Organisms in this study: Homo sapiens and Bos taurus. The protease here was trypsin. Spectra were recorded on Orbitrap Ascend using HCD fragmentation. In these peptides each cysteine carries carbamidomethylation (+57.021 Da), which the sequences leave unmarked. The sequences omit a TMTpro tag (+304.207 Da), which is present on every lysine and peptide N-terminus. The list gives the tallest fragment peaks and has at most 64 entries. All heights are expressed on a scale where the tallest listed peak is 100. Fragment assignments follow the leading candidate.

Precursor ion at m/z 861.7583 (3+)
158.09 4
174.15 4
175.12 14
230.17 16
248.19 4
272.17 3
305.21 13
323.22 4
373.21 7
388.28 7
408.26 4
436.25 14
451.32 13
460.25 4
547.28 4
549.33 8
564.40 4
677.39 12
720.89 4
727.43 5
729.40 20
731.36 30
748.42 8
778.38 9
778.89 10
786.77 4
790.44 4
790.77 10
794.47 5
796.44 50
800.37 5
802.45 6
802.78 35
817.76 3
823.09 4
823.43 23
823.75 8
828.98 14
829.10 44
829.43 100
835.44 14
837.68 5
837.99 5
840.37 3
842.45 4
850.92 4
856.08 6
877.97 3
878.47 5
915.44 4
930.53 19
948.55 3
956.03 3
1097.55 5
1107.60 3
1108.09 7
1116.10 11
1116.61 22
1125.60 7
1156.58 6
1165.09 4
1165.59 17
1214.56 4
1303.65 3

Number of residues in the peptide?
17 amino acid residues.

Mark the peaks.
- 175.12: y1
- 373.21: y3
- 460.25: y4
- 547.28: y5
- 731.36: y7
- 778.38: y11++
- 436.25: b1
- 549.33: b2
- 677.39: b3
- 748.42: b4
- 158.09: y1-NH3
- 800.37: y8-H3PO4
- 729.40: y11-H3PO4++
- 930.53: b6-H3PO4
- 794.47: b9-H3PO4++
- 877.97: b10-H3PO4++
- 408.26: a1
- 829.10: prec-H3PO4+++
- 856.08: prec-NH3+++
- 305.21: cleaved tag
- 778.89: y11++ isotope
- 829.43: prec-H3PO4+++ isotope
- 878.47: b10-H3PO4++ isotope

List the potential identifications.
MLQAIS[Phospho]PKQS[Phospho]PSSSPTR - 98%

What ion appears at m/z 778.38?
m/z 778.38: y11++, the last 11 residues (PKQSPSSSPTR), charge 2+.

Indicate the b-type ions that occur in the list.
b1, b2, b3 and b4.